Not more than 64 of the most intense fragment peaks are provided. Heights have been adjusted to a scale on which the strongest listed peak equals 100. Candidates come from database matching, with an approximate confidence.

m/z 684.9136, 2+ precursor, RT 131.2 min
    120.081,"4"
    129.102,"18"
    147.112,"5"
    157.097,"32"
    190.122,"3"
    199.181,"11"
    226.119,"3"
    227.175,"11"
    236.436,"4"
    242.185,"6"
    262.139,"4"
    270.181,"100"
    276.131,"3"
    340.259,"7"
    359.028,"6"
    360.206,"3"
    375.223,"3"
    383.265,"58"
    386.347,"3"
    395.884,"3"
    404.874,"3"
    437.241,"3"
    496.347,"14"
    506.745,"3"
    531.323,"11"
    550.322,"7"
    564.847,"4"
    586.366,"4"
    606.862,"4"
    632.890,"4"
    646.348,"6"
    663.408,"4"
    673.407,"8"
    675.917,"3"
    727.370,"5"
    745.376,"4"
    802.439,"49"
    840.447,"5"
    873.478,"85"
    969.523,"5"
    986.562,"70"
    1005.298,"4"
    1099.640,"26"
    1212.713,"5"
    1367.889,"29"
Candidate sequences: {"(+43.01)-LLLLAGVDRLDK": 0.90}
Mods: carbamylation on the N-terminus
Precursor mass error: -0.7 ppm
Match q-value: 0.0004
Protein: Protein phosphatase methylesterase 1 (Ppme1, Q4FZT2)
Residues the ladder does not order: G6-V7
Annotated peaks:
129.102	a1+
147.112	y1+
157.097	b1+
199.181	int(LL-CO)
227.175	int(LL)
242.185	a2+
262.139	y2+
270.181	b2+
340.259	int(LLL)
375.223	y3+
383.265	b3+
437.241	y8++
496.347	b4+
531.323	y4+
550.322	y10++
606.862	y11++
646.348	y5+
675.917	parent-H2O++
802.439	y7+
873.478	y8+
969.523	y9-NH3+
986.562	y9+
1099.640	y10+
1212.713	y11+

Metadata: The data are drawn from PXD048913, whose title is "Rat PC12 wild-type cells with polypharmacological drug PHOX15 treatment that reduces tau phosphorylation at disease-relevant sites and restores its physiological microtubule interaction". Source organism: Rattus norvegicus. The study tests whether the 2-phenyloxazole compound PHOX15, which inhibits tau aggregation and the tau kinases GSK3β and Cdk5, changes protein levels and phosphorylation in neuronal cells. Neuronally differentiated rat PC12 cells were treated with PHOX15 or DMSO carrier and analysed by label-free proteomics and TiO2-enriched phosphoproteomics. Cleaved with trypsin. Source instrument: Q Exactive.